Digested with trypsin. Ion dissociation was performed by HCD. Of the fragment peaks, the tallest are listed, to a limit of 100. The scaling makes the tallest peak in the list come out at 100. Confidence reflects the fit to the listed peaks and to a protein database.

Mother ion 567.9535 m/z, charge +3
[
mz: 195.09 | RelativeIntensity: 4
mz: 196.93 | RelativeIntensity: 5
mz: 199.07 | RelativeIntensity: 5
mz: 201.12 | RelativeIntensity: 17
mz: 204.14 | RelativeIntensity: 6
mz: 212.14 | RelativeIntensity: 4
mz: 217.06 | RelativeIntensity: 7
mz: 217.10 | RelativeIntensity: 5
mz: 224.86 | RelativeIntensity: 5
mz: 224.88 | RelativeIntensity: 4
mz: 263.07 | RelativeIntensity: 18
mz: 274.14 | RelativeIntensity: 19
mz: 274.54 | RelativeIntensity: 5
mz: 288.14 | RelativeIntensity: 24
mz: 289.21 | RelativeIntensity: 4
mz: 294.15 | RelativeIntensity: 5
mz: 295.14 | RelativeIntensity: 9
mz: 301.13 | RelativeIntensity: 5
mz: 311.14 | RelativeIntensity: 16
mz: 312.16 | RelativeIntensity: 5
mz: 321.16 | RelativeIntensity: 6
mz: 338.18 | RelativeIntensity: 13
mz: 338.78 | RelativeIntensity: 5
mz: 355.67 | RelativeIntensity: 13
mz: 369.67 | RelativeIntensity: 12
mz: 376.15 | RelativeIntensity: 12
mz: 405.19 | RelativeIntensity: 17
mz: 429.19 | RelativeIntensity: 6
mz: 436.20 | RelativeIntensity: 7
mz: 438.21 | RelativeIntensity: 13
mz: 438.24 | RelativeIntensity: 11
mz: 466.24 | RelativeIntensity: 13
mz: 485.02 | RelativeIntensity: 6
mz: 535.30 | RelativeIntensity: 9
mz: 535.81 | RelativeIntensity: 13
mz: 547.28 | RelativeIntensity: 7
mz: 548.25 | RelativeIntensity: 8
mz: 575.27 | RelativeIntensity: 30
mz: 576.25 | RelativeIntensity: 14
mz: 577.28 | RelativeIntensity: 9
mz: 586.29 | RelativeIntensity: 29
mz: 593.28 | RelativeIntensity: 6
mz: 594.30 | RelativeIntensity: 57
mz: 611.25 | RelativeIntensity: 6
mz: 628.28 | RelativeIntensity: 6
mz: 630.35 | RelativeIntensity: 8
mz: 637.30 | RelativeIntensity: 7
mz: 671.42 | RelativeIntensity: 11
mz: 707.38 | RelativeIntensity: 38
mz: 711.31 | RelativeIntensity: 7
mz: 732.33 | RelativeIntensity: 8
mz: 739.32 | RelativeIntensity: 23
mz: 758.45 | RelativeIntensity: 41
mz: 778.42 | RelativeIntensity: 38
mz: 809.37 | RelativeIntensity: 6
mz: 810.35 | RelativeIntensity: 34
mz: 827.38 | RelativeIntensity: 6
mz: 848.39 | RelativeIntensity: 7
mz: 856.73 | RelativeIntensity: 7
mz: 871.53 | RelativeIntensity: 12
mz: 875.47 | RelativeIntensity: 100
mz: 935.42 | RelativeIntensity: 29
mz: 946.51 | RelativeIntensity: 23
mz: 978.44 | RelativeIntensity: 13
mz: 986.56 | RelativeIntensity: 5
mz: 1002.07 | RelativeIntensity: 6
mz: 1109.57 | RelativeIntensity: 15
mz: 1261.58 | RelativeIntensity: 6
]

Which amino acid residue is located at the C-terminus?
R (arginine).

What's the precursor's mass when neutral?
1700.839 Da = 3 × (m/z − 1.00728).

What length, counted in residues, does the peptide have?
A total of 15 residues.

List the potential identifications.
#1 QAQAGHYAPAIQQYR | firm, 99%

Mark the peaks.
195.09 int(GH), 288.14 b(6)-H2O++, 301.13 int(HY), 311.14 b(3)-NH3, 321.16 y(2)-NH3, 338.18 y(2), 369.67 b(7)-H2O++, 405.19 b(8)-H2O++, 429.19 int(AGHY), 438.21 b(5)-H2O, 438.24 y(7)++, 466.24 y(3), 575.27 b(6)-H2O, 576.25 b(6)-NH3, 577.28 y(4)-NH3, 593.28 b(6), 594.30 y(4), 707.38 y(5), 739.32 b(7)-NH3, 778.42 y(6), 809.37 b(8)-H2O, 810.35 b(8)-NH3, 827.38 b(8), 875.47 y(7), 946.51 y(8), 978.44 b(10)-NH3, 1109.57 y(9)
Another precursor seems to contribute: M(ox)DLSSLRPAK/2 at m/z 567.30, with 263.07 b(2), 376.15 b(3), 671.42 y(6), 758.45 y(7), 871.53 y(8), 986.56 y(9)